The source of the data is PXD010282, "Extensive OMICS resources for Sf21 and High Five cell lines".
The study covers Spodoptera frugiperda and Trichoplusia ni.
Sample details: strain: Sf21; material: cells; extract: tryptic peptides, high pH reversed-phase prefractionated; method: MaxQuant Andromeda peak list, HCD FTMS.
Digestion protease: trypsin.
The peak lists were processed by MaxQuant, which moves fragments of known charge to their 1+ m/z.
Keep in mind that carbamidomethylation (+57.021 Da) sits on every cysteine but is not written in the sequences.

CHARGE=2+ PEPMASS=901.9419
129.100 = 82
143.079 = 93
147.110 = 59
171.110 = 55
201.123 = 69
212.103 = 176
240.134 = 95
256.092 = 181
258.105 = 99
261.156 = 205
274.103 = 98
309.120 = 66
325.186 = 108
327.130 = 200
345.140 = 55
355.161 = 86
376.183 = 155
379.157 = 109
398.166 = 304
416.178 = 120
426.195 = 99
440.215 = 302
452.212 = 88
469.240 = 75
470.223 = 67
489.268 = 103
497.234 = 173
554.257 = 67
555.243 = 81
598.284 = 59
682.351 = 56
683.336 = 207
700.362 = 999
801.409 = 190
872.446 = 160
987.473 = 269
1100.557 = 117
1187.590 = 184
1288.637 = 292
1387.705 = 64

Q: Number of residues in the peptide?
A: A total of 18 residues.

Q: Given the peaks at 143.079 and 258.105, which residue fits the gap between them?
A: Between the peaks lies a gap of 115.026, matching aspartate (D), for which the residue mass is 115.027.

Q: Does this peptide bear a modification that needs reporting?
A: No reportable modification.

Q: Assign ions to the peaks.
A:
m/z 147.110: y1 +K
m/z 261.156: y2 +N
m/z 376.183: y3 +D
m/z 489.268: y4 +L
m/z 700.362: y6 +PN
m/z 801.409: y7 +T
m/z 872.446: y8 +A
m/z 987.473: y9 +D
m/z 1100.557: y10 +I
m/z 1187.590: y11 +S
m/z 1288.637: y12 +T
m/z 1387.705: y13 +V
m/z 143.079: b2 +AA
m/z 258.105: b3 +D
m/z 416.178: b5 +GT
m/z 682.351: y6-H2O
m/z 683.336: y6-NH3
m/z 398.166: b5-H2O
m/z 497.234: b6-H2O
m/z 598.284: b7-H2O
m/z 201.123: int(TV)
m/z 212.103: int(PN)
m/z 256.092: int(DGT-H2O)
m/z 274.103: int(DGT)
m/z 325.186: int(PNL)
m/z 345.140: int(ADGT)
m/z 440.215: int(PNLD)
m/z 554.257: int(PNLDN)

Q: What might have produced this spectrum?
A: AADGTVTSIDATPNLDNK, probability 0.99

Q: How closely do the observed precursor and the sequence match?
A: Theory gives m/z 901.9420; the error is then -0.1 ppm.

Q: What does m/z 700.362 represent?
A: Identity of m/z 700.362: y6 - the last 6 residues (PNLDNK), charge 1+.

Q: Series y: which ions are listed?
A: y1, y2, y3, y4, y6, y7, y8, y9, y10, y11, y12 and y13.